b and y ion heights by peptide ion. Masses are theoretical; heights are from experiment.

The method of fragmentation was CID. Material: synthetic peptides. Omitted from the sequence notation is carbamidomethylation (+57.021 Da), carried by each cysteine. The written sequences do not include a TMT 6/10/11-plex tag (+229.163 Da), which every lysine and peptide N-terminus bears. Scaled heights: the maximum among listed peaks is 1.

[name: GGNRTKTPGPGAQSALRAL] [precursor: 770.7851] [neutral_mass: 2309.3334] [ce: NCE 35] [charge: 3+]
- (344.213,0.067) (b2)
- (359.240,0.067) (y3)
- (458.256,0.067) (b3)
- (472.324,0.067) (y4)
- (492.285,0.133) (y10^2+)
- (536.835,0.267) (b6^2+)
- (543.361,0.133) (y5)
- (569.322,0.333) (y12^2+)
- (587.359,0.400) (b7^2+)
- (614.357,0.533) (b4)
- (619.846,0.067) (y13^2+)
- (630.393,0.200) (y6)
- (635.885,0.133) (b8^2+)
- (664.396,0.667) (b9^2+)
- (712.922,0.733) (b10^2+)
- (715.405,0.333) (b5)
- (741.433,0.333) (b11^2+)
- (758.452,0.533) (y7)
- (776.952,0.133) (b12^2+)
- (798.475,0.200) (y14^2+)
- (829.489,0.200) (y8)
- (840.981,0.400) (b13^2+)
- (848.999,0.333) (y15^2+)
- (884.497,0.200) (b14^2+)
- (886.510,0.200) (y9)
- (920.016,0.467) (b15^2+)
- (927.050,0.133) (y16^2+)
- (976.558,0.600) (b16^2+)
- (983.563,0.600) (y10)
- (1012.582,0.267) (y18^2+)
- (1040.585,0.467) (y11)
- (1054.608,0.133) (b17^2+)
- (1072.663,0.067) (b6)
- (1137.637,1.000) (y12)
- (1173.710,0.133) (b7)
- (1238.685,0.200) (y13)
//

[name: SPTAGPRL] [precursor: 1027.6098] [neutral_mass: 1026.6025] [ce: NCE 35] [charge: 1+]
- (317.202,0.100) (b1)
- (385.256,0.040) (y3)
- (414.255,0.010) (b2)
- (442.277,0.100) (y4)
- (513.314,0.150) (y5)
- (515.303,0.210) (b3)
- (586.340,0.540) (b4)
- (614.362,0.020) (y6)
- (643.361,0.390) (b5)
- (711.415,0.330) (y7)
- (740.414,0.050) (b6)
- (896.515,1.000) (b7)
//

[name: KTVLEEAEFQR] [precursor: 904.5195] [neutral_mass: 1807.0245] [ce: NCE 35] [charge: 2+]
- (303.178,0.021) (y2)
- (450.246,0.631) (y3)
- (515.339,0.242) (b5^2+)
- (560.785,0.021) (y9^2+)
- (579.289,0.095) (y4)
- (579.860,0.326) (b6^2+)
- (587.428,0.558) (b1)
- (615.379,0.432) (b7^2+)
- (650.326,1.000) (y5)
- (679.900,0.916) (b8^2+)
- (688.476,0.274) (b2)
- (753.434,0.400) (b9^2+)
- (779.368,0.716) (y6)
- (787.544,0.505) (b3)
- (817.464,0.474) (b10^2+)
- (908.411,0.021) (y7)
- (1021.495,0.347) (y8)
- (1029.671,0.779) (b5)
- (1120.563,0.263) (y9)
- (1158.714,0.937) (b6)
- (1221.611,0.832) (y10)
- (1229.751,0.284) (b7)
- (1358.793,0.790) (b8)
- (1505.862,0.189) (b9)
- (1633.920,0.379) (b10)
//

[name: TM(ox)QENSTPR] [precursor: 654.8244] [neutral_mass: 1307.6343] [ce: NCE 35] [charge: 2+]
- (230.629,0.159) (y4^2+)
- (272.172,0.205) (y2)
- (287.651,0.045) (y5^2+)
- (331.218,0.182) (b1)
- (373.219,0.091) (y3)
- (416.201,0.023) (y7^2+)
- (460.251,0.136) (y4)
- (478.253,0.091) (b2)
- (574.294,1.000) (y5)
- (606.312,0.182) (b3)
- (703.337,0.091) (y6)
- (735.354,0.477) (b4)
- (831.396,0.136) (y7)
- (849.397,0.159) (b5)
- (936.429,0.136) (b6)
- (978.431,0.136) (y8)
- (1037.477,0.500) (b7)
- (1134.530,0.045) (b8)
//

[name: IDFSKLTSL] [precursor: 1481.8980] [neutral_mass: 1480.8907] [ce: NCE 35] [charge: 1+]
- (458.281,0.120) (b2)
- (605.350,0.040) (b3)
- (692.382,0.080) (b4)
- (790.524,0.090) (y5)
- (877.556,0.100) (y6)
- (1024.624,0.860) (y7)
- (1049.640,0.840) (b5)
- (1139.651,0.400) (y8)
- (1162.724,1.000) (b6)
- (1263.771,0.550) (b7)
- (1350.803,0.430) (b8)
//

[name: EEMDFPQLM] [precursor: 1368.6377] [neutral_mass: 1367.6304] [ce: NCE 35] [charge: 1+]
- (488.254,0.110) (y4)
- (619.296,0.070) (b3)
- (734.323,1.000) (b4)
- (881.390,0.540) (y7)
- (978.444,0.040) (b6)
- (1106.503,0.110) (b7)
- (1219.587,0.100) (b8)
//